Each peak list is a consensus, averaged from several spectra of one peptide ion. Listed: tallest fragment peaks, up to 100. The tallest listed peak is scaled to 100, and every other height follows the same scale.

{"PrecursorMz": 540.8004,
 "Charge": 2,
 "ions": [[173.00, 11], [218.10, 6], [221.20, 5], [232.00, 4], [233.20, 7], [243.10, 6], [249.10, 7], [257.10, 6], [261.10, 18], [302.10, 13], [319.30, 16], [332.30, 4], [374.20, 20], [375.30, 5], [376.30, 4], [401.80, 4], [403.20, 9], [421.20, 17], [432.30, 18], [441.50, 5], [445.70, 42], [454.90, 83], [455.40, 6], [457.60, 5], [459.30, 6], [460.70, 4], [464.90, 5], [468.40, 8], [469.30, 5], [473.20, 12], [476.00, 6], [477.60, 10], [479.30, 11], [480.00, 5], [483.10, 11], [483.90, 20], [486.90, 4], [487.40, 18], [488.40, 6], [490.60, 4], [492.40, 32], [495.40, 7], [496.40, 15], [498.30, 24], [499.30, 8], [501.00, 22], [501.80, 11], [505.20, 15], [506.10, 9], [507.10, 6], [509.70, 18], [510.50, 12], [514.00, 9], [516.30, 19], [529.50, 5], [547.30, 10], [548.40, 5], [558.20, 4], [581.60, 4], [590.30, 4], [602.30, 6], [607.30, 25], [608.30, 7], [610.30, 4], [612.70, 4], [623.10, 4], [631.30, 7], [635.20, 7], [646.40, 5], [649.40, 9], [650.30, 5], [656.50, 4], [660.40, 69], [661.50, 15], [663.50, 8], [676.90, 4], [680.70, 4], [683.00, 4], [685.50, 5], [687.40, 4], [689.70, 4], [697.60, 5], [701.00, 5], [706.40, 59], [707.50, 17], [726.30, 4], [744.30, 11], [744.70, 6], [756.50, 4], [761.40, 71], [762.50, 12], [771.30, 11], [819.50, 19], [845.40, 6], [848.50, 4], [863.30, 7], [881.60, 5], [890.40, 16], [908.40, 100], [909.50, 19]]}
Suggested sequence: ATFTIDITAK
Estimated confidence: 99%
Runners-up: none close
Mods: none; Chemical formula: C49H81N11O16; Calculated monoisotopic mass: 1079.5863 Da; Share of listed intensity explained: 40%; Protein: Aminopeptidase 1 (ape1, Q9USX1); Organism: Schizosaccharomyces pombe; Residues whose order the peaks leave open: A1-T2, A9-K10
Fragment assignments: {"908.40": "y8", "454.90": "y8^2", "761.40": "y7", "660.40": "y6", "909.50": "y8 iso1", "516.30": "b5-H2O", "432.30": "y4", "421.20": "b4", "319.30": "y3", "661.50": "y6 iso1", "302.10": "b3-H2O", "173.00": "b2", "547.30": "y5", "403.20": "b4-H2O", "649.40": "b6", "631.30": "b6-H2O", "845.40": "b8-H2O", "218.10": "y2", "548.40": "y5 iso1", "650.30": "b6 iso1"}

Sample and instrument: The sample derives from Schizosaccharomyces pombe. The peptide ions were fragmented by CID. Expect fragment mass errors of up to 0.5 m/z.